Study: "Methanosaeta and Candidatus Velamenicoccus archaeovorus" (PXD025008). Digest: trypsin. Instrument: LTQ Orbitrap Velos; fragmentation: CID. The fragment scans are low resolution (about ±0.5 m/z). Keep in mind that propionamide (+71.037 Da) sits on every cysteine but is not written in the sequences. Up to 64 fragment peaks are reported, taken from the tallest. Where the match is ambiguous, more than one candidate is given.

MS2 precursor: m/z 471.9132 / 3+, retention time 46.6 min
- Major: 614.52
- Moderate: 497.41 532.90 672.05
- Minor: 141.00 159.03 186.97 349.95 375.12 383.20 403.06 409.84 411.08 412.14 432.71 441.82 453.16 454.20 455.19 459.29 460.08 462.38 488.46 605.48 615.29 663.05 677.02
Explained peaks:
b2 186.97
b4-H2O 403.06
y7 2+ 432.71
y8 2+ 497.41
y9 2+ 532.90
y10 2+ 614.52
y11-H2O 2+ 663.05
y11 2+ 672.05
Candidate sequences:
  ADYAETVELFKK, 90%
Modifications: none; Theoretical neutral mass: 1412.7187 Da; Precursor error: -0.7 ppm; Matched intensity: 81%; Precursor neutral mass: 1412.718 Da; Order not shown by the fragments: T6-K12